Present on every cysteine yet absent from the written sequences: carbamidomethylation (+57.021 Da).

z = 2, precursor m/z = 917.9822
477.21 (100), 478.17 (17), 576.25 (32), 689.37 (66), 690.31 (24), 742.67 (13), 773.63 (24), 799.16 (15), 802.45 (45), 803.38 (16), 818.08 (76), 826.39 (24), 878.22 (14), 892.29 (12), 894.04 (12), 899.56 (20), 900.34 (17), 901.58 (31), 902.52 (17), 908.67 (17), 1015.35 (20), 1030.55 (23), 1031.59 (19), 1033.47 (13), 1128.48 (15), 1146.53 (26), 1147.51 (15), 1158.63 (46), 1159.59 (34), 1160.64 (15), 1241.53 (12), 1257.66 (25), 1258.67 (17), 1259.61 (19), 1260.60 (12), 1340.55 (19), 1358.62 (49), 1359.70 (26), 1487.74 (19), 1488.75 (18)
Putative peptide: LSFN(deam)DVQEVILVGGSTR (0.85); else LSFNDVQ(deam)EVILVGGSTR (0.10)
The site of the modification is ambiguous.
Elemental formula: C80H131N21O28
Cleavages seen: 10 of 16
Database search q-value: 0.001
Protein: Uncharacterized protein (KP509_36G024300, A0A8T2QBC0)
Residues the ladder does not order: L1-S2, N4-D5, G13-R17
Assigned peaks for the leading candidate:
mz,ion
477.21,y5
576.25,y6
689.37,y7
802.45,y8
901.58,y9
1030.55,y10
1158.63,y11
1257.66,y12
1487.74,y14
818.08,y15^2
1033.47,b9
1146.53,b10
1259.61,b11
1358.62,b12
1015.35,b9-18
1128.48,b10-18
1241.53,b11-18
478.17,y5 iso1
690.31,y7 iso1
803.38,y8 iso1
902.52,y9 iso1
1031.59,y10 iso1
1147.51,b10 iso1
1159.59,y11 iso1
1258.67,y12 iso1
1260.60,b11 iso1
1359.70,b12 iso1
1488.75,y14 iso1

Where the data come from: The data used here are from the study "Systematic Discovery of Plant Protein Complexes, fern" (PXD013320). The sample derives from Ceratopteris richardii. Experimental condition: run type: fraction series; material: frond extract; extract: native extract, size exclusion chromatography. Protein cleavage by trypsin. Tandem mass spectra were obtained on Orbitrap Fusion. Fragment tolerance: 0.5 m/z.